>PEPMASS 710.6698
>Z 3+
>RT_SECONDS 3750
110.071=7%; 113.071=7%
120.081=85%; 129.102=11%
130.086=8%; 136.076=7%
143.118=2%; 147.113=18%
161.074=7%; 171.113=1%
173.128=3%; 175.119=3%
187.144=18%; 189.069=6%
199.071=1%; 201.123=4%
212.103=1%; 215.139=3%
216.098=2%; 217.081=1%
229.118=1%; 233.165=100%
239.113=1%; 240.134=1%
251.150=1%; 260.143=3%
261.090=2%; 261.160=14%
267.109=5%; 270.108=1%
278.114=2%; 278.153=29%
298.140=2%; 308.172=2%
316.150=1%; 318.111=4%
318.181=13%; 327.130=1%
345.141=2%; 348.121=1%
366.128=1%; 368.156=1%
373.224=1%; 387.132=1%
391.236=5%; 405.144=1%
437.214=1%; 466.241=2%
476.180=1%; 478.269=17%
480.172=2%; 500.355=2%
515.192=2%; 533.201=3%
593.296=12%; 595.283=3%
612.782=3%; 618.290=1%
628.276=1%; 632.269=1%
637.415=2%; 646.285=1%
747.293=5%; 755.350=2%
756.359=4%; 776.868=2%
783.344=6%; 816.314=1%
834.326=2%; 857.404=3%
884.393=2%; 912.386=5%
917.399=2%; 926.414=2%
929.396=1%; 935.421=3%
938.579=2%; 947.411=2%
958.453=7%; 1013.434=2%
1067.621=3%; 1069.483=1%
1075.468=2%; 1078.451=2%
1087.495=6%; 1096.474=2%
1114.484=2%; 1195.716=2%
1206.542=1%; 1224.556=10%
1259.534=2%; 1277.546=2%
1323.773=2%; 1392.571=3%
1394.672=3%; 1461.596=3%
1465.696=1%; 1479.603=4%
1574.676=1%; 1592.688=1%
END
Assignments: 110.071: imm. H | 120.081: imm. F | 129.102: y1-H2O | 130.086: y1-NH3 | 136.076: imm. Y | 143.118: internal IG-CO | 147.113: y1 | 161.074: internal GM-CO | 171.113: internal IG | 173.128: internal SI-CO | 189.069: internal GM | 199.071: internal ES-H2O | 201.123: internal SI | 216.098: internal SAG | 217.081: internal ES | 233.165: a2 | 239.113: internal HE-CO | 251.150: internal IH | 260.143: y2-H2O | 261.090: internal ME | 261.160: b2 | 267.109: internal HE | 278.153: y2 | 298.140: internal N[Deamidated]SI-H2O | 308.172: internal GIH | 316.150: internal N[Deamidated]SI | 318.111: internal GME | 318.181: b3 | 345.141: internal ESAG | 348.121: internal MES | 366.128: internal YN[Deamidated]S | 368.156: internal HET | 373.224: y3-H2O | 391.236: y3 | 405.144: internal GMES | 437.214: internal GIHE | 478.269: y4 | 593.296: y5 | 612.782: y10²⁺ | 756.359: y6 | 776.868: y14²⁺ | 857.404: y7 | 926.414: y17-H2O²⁺ | 935.421: y17²⁺ | 958.453: y8 | 1069.483: y9-H2O | 1087.495: y9 | 1206.542: y10-H2O | 1224.556: y10 | 1394.672: y12 | 1465.696: y13
Best candidate: FIGMESAGIHETTYN[Deamidated]SIMK, probability 99%
Modified residues: deamidation on N15; Mass error: +3.1 ppm; Explained intensity: 78%; Backbone bonds with an ion: 15 of 18; Measured neutral mass: 2128.988 Da; Order taken from the database: F1-I2, M4-E5, G8-I9

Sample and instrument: Species: Homo sapiens. The sample: clinical group: histologically normal; time: adult; material: rectum; extract: basic reversed-phase peptide fractionation; method: basic reversed-phase fractionation, LTQ Orbitrap Elite; fraction: 18. Tandem mass spectra were obtained by HCD.